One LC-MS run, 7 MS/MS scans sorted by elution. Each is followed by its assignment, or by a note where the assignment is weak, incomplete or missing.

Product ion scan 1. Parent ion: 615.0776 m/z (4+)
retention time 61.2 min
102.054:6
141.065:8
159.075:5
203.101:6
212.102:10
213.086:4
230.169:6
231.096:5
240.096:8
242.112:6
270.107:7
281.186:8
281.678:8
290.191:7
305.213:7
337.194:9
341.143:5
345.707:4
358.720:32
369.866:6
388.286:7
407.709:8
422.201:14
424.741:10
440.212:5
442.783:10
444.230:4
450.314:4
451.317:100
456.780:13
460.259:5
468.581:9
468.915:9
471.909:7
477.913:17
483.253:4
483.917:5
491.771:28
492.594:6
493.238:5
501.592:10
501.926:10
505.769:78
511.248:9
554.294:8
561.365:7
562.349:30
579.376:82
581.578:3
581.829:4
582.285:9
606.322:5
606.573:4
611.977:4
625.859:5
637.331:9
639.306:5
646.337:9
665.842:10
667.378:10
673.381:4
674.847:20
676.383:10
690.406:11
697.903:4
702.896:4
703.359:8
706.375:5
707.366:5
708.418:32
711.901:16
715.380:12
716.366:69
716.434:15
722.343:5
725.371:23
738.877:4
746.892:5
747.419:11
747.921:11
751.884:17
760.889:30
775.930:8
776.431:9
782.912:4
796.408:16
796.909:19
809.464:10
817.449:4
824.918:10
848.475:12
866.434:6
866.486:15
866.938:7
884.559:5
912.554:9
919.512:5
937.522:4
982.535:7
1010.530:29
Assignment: [+304.2071]-SRVS[+79.9663]PVPPSGTAAGTEQK[+304.2071], probability 0.95; or [+304.2071]-S[+79.9663]RVSPVPPSGTAAGTEQK[+304.2071], probability 0.05
Precursor error: -4.4 ppm
Precursor neutral mass: 2456.281 Da
Matched peaks (first sequence):
m/z 102.054: immonium E
m/z 141.065: internal GT-H2O
m/z 159.075: internal GT
m/z 203.101: internal TE-CO
m/z 213.086: internal TE-H2O
m/z 231.096: internal TE
m/z 242.112: internal PSG
m/z 281.678: y(2)-NH3^2
m/z 290.191: y(2)^2
m/z 305.213: whole tag
m/z 345.707: y(3)-H2O^2
m/z 358.720: b(4)-H3PO4^2
m/z 407.709: b(4)^2
m/z 424.741: y(5)-H2O^2
m/z 440.212: internal PPSGT
m/z 451.317: y(1)
m/z 456.780: b(6)-H3PO4^2
m/z 460.259: y(6)-H2O^2
m/z 505.769: b(6)^2
m/z 511.248: internal PPSGTA
m/z 554.294: b(7)^2
m/z 561.365: y(2)-H2O
m/z 562.349: y(2)-NH3
m/z 579.376: y(2)
m/z 625.859: b(10)-H3PO4^2
m/z 637.331: b(9)-H2O^2
m/z 646.337: b(9)^2
m/z 665.842: b(10)-H2O^2
m/z 674.847: b(10)^2
m/z 676.383: b(11)-H3PO4^2
m/z 690.406: y(3)-H2O
m/z 708.418: y(3)
m/z 711.901: b(12)-H3PO4^2
m/z 715.380: y(12)-H2O^2
m/z 716.366: b(11)-H2O^2
m/z 716.434: b(4)-H3PO4
m/z 725.371: b(11)^2
m/z 747.419: b(13)-H3PO4^2
m/z 747.921: b(13)-H3PO4^2 iso1
m/z 751.884: b(12)-H2O^2
m/z 760.889: b(12)^2
m/z 775.930: b(14)-H3PO4^2
m/z 776.431: b(14)-H3PO4^2 iso1
m/z 796.408: b(13)^2
m/z 796.909: b(13)^2 iso1
m/z 809.464: y(4)
m/z 824.918: b(14)^2
m/z 848.475: y(5)-H2O
m/z 866.434: b(15)-H2O^2
m/z 866.486: y(5)
m/z 866.938: b(15)-H2O^2 iso1
m/z 912.554: b(6)-H3PO4
m/z 919.512: y(6)-H2O
m/z 937.522: y(6)
m/z 982.535: a(6)
m/z 1010.530: b(6)

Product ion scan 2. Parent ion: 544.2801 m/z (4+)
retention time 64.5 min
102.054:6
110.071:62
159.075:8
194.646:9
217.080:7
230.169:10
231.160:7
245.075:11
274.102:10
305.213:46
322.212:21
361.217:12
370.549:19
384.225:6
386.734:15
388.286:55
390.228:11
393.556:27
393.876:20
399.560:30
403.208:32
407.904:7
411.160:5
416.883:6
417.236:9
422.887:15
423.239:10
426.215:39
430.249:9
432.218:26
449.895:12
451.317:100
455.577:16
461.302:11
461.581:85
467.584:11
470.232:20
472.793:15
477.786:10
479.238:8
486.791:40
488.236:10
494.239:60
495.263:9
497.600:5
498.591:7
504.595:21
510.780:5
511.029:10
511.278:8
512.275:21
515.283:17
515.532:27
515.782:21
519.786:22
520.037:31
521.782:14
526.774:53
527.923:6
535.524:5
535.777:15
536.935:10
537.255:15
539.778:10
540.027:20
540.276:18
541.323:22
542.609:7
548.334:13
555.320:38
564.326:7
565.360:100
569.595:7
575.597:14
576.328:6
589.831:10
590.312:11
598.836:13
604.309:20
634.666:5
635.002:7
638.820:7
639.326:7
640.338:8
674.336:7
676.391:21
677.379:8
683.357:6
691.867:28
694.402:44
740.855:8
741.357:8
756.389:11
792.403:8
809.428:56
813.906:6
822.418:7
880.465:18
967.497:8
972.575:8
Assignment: [+304.2071]-RLS[+79.9663]ESLHSADENK[+304.2071], probability 0.98
Precursor error: -5.2 ppm
Precursor neutral mass: 2173.091 Da
Matched peaks:
m/z 102.054: immonium E
m/z 110.071: immonium H
m/z 159.075: internal SA
m/z 217.080: internal ES
m/z 231.160: b(1)^2
m/z 245.075: internal DE
m/z 274.102: internal SAD
m/z 305.213: whole tag
m/z 322.212: b(3)-H3PO4^2
m/z 386.734: b(4)-H3PO4^2
m/z 403.208: b(7)^3
m/z 411.160: internal HSAD
m/z 430.249: b(5)-H3PO4^2
m/z 432.218: b(8)^3
m/z 451.317: y(1)
m/z 470.232: b(5)-H2O^2
m/z 479.238: b(5)^2
m/z 486.791: b(6)-H3PO4^2
m/z 494.239: b(10)^3
m/z 519.786: p-H3PO4^4
m/z 520.037: p-H3PO4^4 iso1
m/z 526.774: b(6)-H2O^2
m/z 535.777: b(6)^2
m/z 537.255: b(11)^3
m/z 539.778: p-H2O^4
m/z 540.027: p-NH3^4
m/z 540.276: p-NH3^4 iso1
m/z 548.334: y(2)-NH3
m/z 555.320: b(7)-H3PO4^2
m/z 565.360: y(2)
m/z 598.836: b(8)-H3PO4^2
m/z 604.309: b(7)^2
m/z 638.820: b(8)-H2O^2
m/z 639.326: b(8)-H2O^2 iso1
m/z 674.336: b(9)-H2O^2
m/z 676.391: y(3)-H2O
m/z 677.379: y(3)-NH3
m/z 691.867: b(10)-H3PO4^2
m/z 694.402: y(3)
m/z 740.855: b(10)^2
m/z 741.357: b(10)^2 iso1
m/z 756.389: b(11)-H3PO4^2
m/z 792.403: y(4)-NH3
m/z 809.428: y(4)
m/z 880.465: y(5)
m/z 967.497: y(6)
m/z 972.575: b(6)-H3PO4

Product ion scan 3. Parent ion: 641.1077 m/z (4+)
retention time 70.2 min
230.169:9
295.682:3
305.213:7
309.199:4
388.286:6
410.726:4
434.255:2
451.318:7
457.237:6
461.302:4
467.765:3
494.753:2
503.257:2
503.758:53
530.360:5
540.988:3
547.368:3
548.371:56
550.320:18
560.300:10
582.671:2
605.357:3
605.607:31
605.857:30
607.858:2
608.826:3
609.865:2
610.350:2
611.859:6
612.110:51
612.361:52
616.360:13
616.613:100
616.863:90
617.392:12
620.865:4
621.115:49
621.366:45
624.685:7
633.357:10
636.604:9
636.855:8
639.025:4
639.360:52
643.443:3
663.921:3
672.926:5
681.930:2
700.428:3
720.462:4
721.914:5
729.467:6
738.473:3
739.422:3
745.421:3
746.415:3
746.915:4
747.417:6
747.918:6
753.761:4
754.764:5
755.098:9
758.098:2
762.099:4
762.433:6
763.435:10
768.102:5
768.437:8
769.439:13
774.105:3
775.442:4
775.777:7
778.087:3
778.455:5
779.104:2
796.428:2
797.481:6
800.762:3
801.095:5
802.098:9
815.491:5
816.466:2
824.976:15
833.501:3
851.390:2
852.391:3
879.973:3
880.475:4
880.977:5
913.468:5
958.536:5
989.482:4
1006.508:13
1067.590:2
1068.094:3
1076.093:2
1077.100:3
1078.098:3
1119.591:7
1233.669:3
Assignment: [+304.2071]-ERTEADLPK[+304.2071]PTS[+79.9663]PK[+304.2071], probability 0.98
Precursor error: -2.6 ppm
Precursor neutral mass: 2560.402 Da
Matched peaks:
m/z 295.682: b(2)^2
m/z 305.213: whole tag
m/z 309.199: y(3)-H3PO4^2
m/z 410.726: b(4)^2
m/z 434.255: b(1)
m/z 451.318: y(1)
m/z 457.237: y(5)^2
m/z 494.753: b(6)-H2O^2
m/z 503.758: b(6)^2
m/z 530.360: y(2)-H2O
m/z 548.371: y(2)
m/z 550.320: b(9)^3
m/z 560.300: b(7)^2
m/z 582.671: b(10)^3
m/z 608.826: b(8)^2
m/z 616.613: p-H3PO4^4
m/z 616.863: p-H3PO4^4 iso1
m/z 617.392: y(3)-H3PO4
m/z 636.604: p-H2O^4
m/z 636.855: p-NH3^4
m/z 643.443: internal LPK[+304.2071]
m/z 672.926: y(7)-H3PO4^2
m/z 721.914: y(7)^2
m/z 729.467: y(8)-H3PO4^2
m/z 778.455: y(8)^2
m/z 815.491: y(5)-H3PO4
m/z 816.466: b(9)-NH3^2
m/z 824.976: b(9)^2
m/z 913.468: y(5)
m/z 958.536: b(12)-H3PO4^2
m/z 989.482: b(6)-NH3
m/z 1006.508: b(6)
m/z 1119.591: b(7)

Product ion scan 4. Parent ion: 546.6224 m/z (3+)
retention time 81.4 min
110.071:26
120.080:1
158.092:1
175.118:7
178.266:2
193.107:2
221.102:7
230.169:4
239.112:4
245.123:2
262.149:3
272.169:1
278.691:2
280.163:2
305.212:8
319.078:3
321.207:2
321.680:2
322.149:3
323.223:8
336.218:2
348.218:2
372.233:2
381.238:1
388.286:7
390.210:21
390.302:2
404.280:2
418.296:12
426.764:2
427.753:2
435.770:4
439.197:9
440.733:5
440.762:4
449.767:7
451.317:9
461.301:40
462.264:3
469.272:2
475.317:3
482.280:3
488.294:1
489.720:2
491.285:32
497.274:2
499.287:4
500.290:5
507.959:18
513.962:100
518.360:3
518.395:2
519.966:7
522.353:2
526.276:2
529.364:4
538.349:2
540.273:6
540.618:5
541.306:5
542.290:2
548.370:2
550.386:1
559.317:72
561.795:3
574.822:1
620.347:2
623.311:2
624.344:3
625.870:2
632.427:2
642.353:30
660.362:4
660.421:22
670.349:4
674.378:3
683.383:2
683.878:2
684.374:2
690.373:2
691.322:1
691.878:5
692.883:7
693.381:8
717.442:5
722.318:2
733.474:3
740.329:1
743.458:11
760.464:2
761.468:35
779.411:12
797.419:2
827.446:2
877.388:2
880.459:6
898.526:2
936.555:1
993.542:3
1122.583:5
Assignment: [+304.2071]-LELTHT[+79.9663]PSISR, probability 0.99
Precursor error: -3.4 ppm
Precursor neutral mass: 1636.845 Da
Matched peaks:
m/z 110.071: immonium H
m/z 158.092: y(1)-NH3
m/z 175.118: y(1)
m/z 221.102: internal TH-H2O
m/z 239.112: internal TH
m/z 245.123: y(2)-NH3
m/z 262.149: y(2)
m/z 280.163: y(5)^2
m/z 305.212: whole tag
m/z 319.078: internal HT[+79.9663]
m/z 321.680: y(6)-H3PO4^2
m/z 390.210: y(7)-H3PO4^2
m/z 390.302: a(1)
m/z 418.296: b(1)
m/z 439.197: y(7)^2
m/z 440.733: y(8)-H3PO4^2
m/z 440.762: b(5)-H2O^2
m/z 449.767: b(5)^2
m/z 462.264: y(4)
m/z 489.720: y(8)^2
m/z 491.285: b(6)-H3PO4^2
m/z 497.274: y(9)-H3PO4^2
m/z 513.962: p-H3PO4^3
m/z 540.273: b(6)^2
m/z 540.618: p-H2O^3
m/z 541.306: y(5)-H2O
m/z 542.290: y(5)-NH3
m/z 559.317: y(5)
m/z 561.795: y(10)-H3PO4^2
m/z 623.311: b(8)-H2O^2
m/z 632.427: a(3)
m/z 642.353: y(6)-H3PO4
m/z 660.421: b(3)
m/z 683.383: b(10)-H3PO4^2
m/z 722.318: y(6)-H2O
m/z 733.474: a(4)
m/z 740.329: y(6)
m/z 743.458: b(4)-H2O
m/z 761.468: b(4)
m/z 779.411: y(7)-H3PO4
m/z 877.388: y(7)
m/z 880.459: y(8)-H3PO4
m/z 898.526: b(5)
m/z 993.542: y(9)-H3PO4
m/z 1122.583: y(10)-H3PO4

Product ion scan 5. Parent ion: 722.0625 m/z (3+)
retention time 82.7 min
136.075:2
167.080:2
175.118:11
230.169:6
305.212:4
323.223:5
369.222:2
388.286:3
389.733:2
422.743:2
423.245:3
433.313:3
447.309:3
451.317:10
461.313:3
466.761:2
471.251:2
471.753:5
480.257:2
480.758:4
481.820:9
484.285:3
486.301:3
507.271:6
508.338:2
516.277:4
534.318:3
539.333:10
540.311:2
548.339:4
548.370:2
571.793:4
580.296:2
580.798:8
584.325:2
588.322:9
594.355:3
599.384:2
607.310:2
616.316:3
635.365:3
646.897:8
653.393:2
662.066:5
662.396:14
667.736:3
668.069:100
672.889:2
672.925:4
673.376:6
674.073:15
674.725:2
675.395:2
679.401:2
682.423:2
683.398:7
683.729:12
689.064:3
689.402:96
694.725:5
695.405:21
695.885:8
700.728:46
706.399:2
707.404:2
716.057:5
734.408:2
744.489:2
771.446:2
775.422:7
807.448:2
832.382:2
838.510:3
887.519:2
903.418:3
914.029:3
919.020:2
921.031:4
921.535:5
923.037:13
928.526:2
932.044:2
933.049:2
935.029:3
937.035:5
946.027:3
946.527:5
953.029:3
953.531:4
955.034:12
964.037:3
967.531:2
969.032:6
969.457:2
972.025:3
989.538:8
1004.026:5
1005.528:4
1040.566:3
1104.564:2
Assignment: [+304.2071]-RK[+304.2071]S[+79.9663]DSGVM[+15.9949]LPTLR, probability 0.75; or something else, probability 0.25
Precursor neutral mass: 2163.166 Da
Matched peaks:
m/z 175.118: y(1)
m/z 305.212: whole tag
m/z 423.245: y(7)^2
m/z 433.313: a(1)
m/z 447.309: b(2)^2
m/z 461.313: b(1)
m/z 481.820: b(3)-H3PO4^2
m/z 486.301: y(4)
m/z 539.333: b(4)-H3PO4^2
m/z 588.322: b(4)^2
m/z 599.384: y(5)
m/z 682.423: y(6)-CH4SO
m/z 689.402: p-H3PO4^3
m/z 700.728: p-CH4SO^3
m/z 716.057: p-H2O^3
m/z 734.408: b(8)-H3PO4^2
m/z 838.510: y(8)-CH4SO
m/z 989.538: y(9)
m/z 1040.566: y(10)-CH4SO
m/z 1104.564: y(10)

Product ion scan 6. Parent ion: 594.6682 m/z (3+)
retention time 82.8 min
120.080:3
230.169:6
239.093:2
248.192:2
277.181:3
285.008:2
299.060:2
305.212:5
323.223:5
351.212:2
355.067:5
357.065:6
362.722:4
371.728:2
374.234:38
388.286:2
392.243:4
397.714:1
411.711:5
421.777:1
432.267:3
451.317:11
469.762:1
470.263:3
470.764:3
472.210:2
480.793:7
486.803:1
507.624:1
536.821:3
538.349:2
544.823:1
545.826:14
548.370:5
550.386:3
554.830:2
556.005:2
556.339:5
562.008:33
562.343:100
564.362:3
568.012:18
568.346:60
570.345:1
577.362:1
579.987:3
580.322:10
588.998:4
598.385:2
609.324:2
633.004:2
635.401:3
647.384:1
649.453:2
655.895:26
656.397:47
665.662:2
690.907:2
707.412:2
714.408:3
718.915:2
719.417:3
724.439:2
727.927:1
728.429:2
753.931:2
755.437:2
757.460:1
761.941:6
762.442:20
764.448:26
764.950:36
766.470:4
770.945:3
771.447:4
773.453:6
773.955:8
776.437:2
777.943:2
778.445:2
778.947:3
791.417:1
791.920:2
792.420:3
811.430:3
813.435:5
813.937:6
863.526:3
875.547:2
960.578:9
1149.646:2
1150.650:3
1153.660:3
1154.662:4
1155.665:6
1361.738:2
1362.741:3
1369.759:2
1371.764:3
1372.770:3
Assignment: [+304.2071]-S[+79.9663]PPRPPPAFK[+304.2071], probability 0.90
Precursor error: -3.3 ppm
Precursor neutral mass: 1780.983 Da
Matched peaks:
m/z 120.080: immonium F
m/z 305.212: whole tag
m/z 351.212: internal PPR
m/z 362.722: b(4)-H3PO4^2
m/z 411.711: b(4)^2
m/z 432.267: y(5)^2
m/z 451.317: y(1)
m/z 472.210: b(1)
m/z 480.793: y(6)^2
m/z 562.008: p-H3PO4^3
m/z 598.385: y(2)
m/z 647.384: y(9)-NH3^2
m/z 655.895: y(9)^2
m/z 724.439: b(4)-H3PO4
m/z 766.470: y(4)
m/z 863.526: y(5)
m/z 960.578: y(6)

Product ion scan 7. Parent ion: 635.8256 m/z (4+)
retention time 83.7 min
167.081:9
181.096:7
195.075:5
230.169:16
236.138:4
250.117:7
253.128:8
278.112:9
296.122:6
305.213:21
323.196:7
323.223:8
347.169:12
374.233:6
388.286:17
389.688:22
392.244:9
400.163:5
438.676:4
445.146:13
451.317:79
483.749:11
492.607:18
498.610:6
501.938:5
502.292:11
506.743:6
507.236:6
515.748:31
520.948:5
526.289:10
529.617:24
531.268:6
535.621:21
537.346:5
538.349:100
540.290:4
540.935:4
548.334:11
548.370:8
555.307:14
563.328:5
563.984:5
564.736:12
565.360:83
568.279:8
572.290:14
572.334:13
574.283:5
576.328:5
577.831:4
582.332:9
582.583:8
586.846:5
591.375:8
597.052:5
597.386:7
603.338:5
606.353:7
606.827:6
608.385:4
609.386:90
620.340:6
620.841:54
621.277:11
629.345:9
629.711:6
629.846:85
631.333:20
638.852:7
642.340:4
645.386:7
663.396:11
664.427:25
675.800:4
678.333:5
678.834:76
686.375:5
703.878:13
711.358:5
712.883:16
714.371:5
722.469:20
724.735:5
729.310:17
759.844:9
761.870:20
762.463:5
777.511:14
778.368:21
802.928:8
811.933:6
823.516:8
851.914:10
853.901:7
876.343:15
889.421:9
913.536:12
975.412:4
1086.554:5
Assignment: [+304.2071]-SYSS[+79.9663]K[+304.2071]DPS[+79.9663]PTLASK[+304.2071], probability 0.90; or [+304.2071]-SYS[+79.9663]SK[+304.2071]DPS[+79.9663]PTLASK[+304.2071], probability 0.10
Precursor error: -2.4 ppm
Precursor neutral mass: 2539.273 Da
Matched peaks (first sequence):
m/z 305.213: whole tag
m/z 392.244: b(1)
m/z 451.317: y(1)
m/z 538.349: y(2)
m/z 555.307: b(2)
m/z 572.334: b(5)-H3PO4^2
m/z 591.375: y(3)-H2O
m/z 609.386: y(3)
m/z 629.846: b(6)-H3PO4^2
m/z 642.340: b(3)
m/z 645.386: internal K[+304.2071]DP
m/z 678.834: b(6)^2
m/z 711.358: b(4)-H3PO4
m/z 722.469: y(4)
m/z 761.870: b(8)-H3PO4^2
m/z 823.516: y(5)

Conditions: TMT-labelled peptides enriched for phosphopeptides (pS/pT/pY), fractionated, analysed by LC-MS with a 180 min gradient. Sample conditions: fraction: 6. The protease used was trypsin. The technique used to fragment the peptides was HCD.